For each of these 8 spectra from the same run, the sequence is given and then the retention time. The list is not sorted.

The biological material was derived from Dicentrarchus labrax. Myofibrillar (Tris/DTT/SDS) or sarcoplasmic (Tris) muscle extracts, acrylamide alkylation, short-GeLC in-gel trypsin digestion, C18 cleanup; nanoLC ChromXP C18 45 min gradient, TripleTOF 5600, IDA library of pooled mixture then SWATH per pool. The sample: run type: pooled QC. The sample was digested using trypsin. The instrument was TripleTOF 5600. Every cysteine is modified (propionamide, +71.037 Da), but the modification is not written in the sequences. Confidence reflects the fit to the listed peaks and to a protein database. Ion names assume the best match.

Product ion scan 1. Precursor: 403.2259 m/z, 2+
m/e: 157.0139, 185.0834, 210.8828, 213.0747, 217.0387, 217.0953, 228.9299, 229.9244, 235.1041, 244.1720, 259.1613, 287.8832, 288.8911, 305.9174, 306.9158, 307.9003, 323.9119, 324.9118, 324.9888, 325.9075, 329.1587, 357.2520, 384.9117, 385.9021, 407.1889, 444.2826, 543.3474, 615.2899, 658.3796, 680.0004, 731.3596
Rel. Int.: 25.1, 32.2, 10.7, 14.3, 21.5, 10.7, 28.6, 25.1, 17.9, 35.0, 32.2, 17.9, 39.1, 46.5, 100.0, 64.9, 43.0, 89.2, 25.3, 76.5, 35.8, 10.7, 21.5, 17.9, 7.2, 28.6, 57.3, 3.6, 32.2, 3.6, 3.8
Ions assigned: 357.2520 y3+; 444.2826 y4+; 543.3474 y5+; 658.3796 y6+; 235.1041 a2+
Likeliest peptide: FDVSLPK [0.98]
Eluted at 16.1 min

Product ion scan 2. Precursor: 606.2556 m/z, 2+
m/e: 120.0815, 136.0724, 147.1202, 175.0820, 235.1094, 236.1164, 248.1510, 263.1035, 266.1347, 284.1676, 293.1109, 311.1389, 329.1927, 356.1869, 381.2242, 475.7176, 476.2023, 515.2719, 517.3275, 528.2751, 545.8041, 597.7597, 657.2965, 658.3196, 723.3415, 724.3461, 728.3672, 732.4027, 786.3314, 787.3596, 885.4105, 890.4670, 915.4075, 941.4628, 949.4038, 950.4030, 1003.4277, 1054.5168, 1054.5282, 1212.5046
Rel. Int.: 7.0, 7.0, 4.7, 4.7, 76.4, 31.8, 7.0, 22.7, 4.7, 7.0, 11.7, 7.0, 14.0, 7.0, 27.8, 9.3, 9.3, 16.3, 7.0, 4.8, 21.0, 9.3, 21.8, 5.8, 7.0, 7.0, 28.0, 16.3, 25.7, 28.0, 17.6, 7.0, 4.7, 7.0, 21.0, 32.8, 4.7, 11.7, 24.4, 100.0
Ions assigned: 284.1676 y2+; 381.2242 y3+; 657.2965 y5+; 786.3314 y6+; 949.4038 y7+; 263.1035 b2+; 235.1094 a2+; 120.0815 immonium F; 136.0724 immonium Y
Likeliest peptide: DFYEM[+15.9949]EPHK [0.99]
Eluted at 1.4 min

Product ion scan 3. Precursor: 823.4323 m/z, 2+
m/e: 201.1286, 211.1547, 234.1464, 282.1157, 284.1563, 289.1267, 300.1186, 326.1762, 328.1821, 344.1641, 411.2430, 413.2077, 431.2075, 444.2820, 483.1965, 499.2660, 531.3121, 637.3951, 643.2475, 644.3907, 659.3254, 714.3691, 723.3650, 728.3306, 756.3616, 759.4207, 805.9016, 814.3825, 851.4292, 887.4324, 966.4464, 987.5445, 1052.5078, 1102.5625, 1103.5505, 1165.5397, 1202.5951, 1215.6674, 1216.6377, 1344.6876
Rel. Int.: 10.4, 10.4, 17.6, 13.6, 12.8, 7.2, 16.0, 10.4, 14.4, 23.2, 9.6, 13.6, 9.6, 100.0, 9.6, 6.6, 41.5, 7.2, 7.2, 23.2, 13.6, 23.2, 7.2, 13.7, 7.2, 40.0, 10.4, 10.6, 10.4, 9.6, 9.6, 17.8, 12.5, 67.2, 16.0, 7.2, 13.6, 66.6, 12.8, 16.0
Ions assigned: 234.1464 y2+; 444.2820 y4+; 531.3121 y5+; 644.3907 y6+; 759.4207 y7+; 987.5445 y9+; 1102.5625 y10+; 1215.6674 y11+; 1344.6876 y12+; 723.3650 y13++; 431.2075 b4+; 659.3254 b6+; 887.4324 b8+; 1202.5951 b11+; 714.3691 y13-H2O++; 284.1563 b3-H2O+; 413.2077 b4-H2O+
Likeliest peptide: LSTELDDLDLSPLSK [0.99]
Eluted at 30.9 min

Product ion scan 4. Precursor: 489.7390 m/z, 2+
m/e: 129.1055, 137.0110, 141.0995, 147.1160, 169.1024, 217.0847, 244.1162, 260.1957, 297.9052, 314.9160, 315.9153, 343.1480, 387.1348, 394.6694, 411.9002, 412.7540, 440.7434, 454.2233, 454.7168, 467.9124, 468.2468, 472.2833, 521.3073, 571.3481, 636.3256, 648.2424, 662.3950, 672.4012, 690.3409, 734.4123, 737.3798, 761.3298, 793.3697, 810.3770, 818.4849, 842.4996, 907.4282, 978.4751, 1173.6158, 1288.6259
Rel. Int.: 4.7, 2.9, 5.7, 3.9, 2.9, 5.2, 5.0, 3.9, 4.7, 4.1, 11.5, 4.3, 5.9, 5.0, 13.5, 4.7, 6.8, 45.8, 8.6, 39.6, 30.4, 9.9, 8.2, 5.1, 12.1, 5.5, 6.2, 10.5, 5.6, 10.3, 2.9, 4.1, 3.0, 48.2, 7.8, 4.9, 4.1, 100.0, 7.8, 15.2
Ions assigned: 260.1957 y2+; 521.3073 y4+; 636.3256 y5+; 810.3770 y6+; 907.4282 y7+; 454.2233 y7++; 343.1480 b3+; 141.0995 a2+; 387.1348 int. PCD; 648.2424 int. PCDFN; 761.3298 int. PCDFNL
Likeliest peptide: APCDFNLK [0.99]
Eluted at 7.5 min

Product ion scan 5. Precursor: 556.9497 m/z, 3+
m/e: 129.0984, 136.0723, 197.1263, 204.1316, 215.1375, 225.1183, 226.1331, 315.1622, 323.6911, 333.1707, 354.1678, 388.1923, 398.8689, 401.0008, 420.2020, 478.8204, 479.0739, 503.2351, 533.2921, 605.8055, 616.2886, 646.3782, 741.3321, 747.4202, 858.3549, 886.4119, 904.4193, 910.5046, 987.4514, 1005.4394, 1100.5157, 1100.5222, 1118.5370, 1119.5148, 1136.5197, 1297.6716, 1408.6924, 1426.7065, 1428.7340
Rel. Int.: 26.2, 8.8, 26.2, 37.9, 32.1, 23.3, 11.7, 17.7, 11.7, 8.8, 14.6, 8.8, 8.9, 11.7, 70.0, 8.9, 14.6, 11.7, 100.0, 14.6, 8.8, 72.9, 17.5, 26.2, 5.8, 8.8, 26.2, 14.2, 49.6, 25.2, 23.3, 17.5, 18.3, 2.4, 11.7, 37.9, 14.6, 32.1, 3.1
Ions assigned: 204.1316 y2+; 333.1707 y3+; 420.2020 y4+; 533.2921 y5+; 646.3782 y6+; 323.6911 y6++; 747.4202 y7+; 910.5046 y8+; 1297.6716 y12+; 1426.7065 y13+; 315.1622 y3-H2O+; 1408.6924 y13-H2O+; 354.1678 b3-H2O+; 741.3321 b7-H2O+; 904.4193 b8-H2O+; 1005.4394 b9-H2O+; 503.2351 b9-H2O++; 1118.5370 b10-H2O+; 1119.5148 b10-NH3+; 215.1375 a2+
Likeliest peptide: ELESGDKYTIISEGK [0.99]
Eluted at 9.2 min

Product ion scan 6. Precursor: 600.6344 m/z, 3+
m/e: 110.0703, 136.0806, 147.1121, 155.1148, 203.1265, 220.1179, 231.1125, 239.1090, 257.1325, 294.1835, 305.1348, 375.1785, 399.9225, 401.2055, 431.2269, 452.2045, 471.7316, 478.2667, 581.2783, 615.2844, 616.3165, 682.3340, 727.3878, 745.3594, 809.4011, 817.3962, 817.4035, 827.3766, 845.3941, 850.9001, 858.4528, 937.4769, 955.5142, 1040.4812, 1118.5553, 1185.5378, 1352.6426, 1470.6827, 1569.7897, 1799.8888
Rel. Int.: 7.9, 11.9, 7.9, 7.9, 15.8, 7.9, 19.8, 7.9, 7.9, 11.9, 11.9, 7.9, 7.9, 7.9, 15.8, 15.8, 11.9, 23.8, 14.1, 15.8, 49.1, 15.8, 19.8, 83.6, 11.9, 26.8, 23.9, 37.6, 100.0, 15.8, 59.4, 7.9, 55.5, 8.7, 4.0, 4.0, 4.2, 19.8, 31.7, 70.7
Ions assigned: 147.1121 y1+; 294.1835 y2+; 616.3165 y5+; 745.3594 y6+; 858.4528 y7+; 955.5142 y8+; 1118.5553 y9+; 1569.7897 y13+; 850.9001 y14++; 231.1125 b2+; 682.3340 b6+; 845.3941 b7+; 471.7316 b8++; 937.4769 y8-H2O+; 827.3766 b7-H2O+; 1352.6426 b12-NH3+; 817.3962 a7+; 1799.8888 precursor+; 110.0703 immonium H
Likeliest peptide: VMVHTNYPLEGQHFK [0.99]
Eluted at 9.6 min

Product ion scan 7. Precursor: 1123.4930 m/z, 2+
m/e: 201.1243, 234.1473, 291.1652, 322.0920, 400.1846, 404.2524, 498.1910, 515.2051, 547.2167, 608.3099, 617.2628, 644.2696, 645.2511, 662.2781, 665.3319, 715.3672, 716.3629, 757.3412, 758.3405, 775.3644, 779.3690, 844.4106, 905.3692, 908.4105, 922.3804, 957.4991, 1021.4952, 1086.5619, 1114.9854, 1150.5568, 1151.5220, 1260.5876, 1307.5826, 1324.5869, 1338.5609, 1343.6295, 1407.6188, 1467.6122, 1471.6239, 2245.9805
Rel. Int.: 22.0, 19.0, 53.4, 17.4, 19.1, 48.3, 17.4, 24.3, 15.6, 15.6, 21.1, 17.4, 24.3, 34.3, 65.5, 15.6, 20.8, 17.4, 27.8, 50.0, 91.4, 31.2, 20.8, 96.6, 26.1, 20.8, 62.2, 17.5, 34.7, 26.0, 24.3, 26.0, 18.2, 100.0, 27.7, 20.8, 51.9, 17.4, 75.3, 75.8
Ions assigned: 234.1473 y2+; 291.1652 y3+; 404.2524 y4+; 608.3099 y6+; 665.3319 y7+; 779.3690 y8+; 908.4105 y9+; 1021.4952 y10+; 1150.5568 y11+; 1324.5869 y12+; 1471.6239 y13+; 400.1846 b4+; 515.2051 b5+; 662.2781 b6+; 775.3644 b7+; 922.3804 b8+; 1338.5609 b11+; 1467.6122 b12+; 844.4106 y9-CH4SO+; 957.4991 y10-CH4SO+; 1260.5876 y12-CH4SO+; 1307.5826 y12-NH3+; 1407.6188 y13-CH4SO+; 498.1910 b5-NH3+; 644.2696 b6-H2O+; 645.2511 b6-NH3+; 757.3412 b7-H2O+; 758.3405 b7-NH3+; 905.3692 b8-NH3+; 201.1243 a2+; 1114.9854 precursor-NH3++; 2245.9805 precursor+
Likeliest peptide: DIGNDFLM[+15.9949]CEIENGGM[+15.9949]LGSK [0.99]
Eluted at 28.6 min

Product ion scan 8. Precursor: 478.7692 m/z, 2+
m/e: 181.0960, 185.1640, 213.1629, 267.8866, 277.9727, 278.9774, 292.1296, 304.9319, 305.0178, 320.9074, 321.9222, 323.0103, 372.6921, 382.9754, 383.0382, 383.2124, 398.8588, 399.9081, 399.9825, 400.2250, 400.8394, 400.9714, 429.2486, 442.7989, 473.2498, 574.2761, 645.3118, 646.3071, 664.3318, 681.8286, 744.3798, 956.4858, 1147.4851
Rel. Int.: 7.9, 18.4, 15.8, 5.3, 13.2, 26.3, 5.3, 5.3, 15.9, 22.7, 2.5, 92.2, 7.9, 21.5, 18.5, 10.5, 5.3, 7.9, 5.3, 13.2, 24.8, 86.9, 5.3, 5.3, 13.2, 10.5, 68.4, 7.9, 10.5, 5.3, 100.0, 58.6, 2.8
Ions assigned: 400.2250 y3+; 574.2761 y4+; 645.3118 y5+; 744.3798 y6+; 372.6921 y6++; 213.1629 b2+; 185.1640 a2+
Likeliest peptide: VIVACPQR [0.98]
Eluted at 3.2 min